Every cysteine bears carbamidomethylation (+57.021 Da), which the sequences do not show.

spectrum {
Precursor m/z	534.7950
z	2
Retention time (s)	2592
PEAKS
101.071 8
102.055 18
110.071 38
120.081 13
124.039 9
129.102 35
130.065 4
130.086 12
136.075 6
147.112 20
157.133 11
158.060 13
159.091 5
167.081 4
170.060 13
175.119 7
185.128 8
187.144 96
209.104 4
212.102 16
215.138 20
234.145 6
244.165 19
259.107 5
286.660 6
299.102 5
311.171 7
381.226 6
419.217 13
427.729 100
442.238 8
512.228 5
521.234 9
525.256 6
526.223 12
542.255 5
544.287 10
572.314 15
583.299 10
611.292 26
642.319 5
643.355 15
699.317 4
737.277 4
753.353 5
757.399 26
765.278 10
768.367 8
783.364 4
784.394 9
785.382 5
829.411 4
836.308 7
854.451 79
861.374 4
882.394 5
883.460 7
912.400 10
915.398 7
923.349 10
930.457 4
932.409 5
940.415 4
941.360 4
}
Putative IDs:
* TLPNVYHPK (prob. 99%)
Modified residues: none
Chemical formula: C50H77N13O13
Cleavages seen: 7 of 8
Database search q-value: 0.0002
From protein: (4Fe-4S)-binding protein (DW712_02075, A0A139LSH4)
Position in protein: 30-38
Organism: Bacteroides intestinalis
Observed mass: 1067.575 Da
Order not fixed by the main ion series: T1-L2
Peaks accounted for:
y1 +K: 147.112
y2 +P: 244.165
y3 +H: 381.226
y4 +Y: 544.287
y5 +V: 643.355
y6 +N: 757.399
y7 +P: 854.451
y7^2: 427.729
b2 +TL: 215.138
y1-H2O: 129.102
y1-NH3: 130.086
y7-NH3^2: 419.217
a2: 187.144
internal PN: 212.102
internal PNV: 311.171
internal PNVYH: 611.292
immonium H: 110.071
immonium Y: 136.075

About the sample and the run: The protein sample was treated with trypsin for digestion. Precursors were fragmented using HCD; instrument: Orbitrap Exploris 480.